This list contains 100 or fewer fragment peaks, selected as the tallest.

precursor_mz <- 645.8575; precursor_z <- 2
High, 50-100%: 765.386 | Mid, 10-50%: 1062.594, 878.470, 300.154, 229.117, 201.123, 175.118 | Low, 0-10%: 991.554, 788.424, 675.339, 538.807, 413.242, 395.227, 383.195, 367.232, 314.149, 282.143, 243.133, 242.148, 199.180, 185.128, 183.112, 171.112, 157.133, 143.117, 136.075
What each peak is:
175.118 → y1
765.386 → y7
383.195 → y7^2
878.470 → y8
991.554 → y9
1062.594 → y10
229.117 → b2
300.154 → b3
413.242 → b4
282.143 → b3-H2O
395.227 → b4-H2O
201.123 → a2
143.117 → int(VA-CO)
157.133 → int(AL-CO)
171.112 → int(VA)
185.128 → int(AL)
136.075 → imm. Y
Shortlist:
1) EVALLPYASTAR | probable
Mods: none; Elemental formula: C58H95N15O18; Matched intensity: 91%; Bond coverage: 5 of 11; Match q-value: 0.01; Observed mass: 1289.700 Da; Residues whose order the peaks leave open: E1-V2, P6-A11

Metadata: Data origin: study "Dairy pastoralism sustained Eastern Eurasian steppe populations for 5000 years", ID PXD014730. Sample details: organism: Homo sapiens (ancient); material: dental calculus; extract: demineralized, SP3 protein extraction. Digest: trypsin. Which instrument? Q Exactive.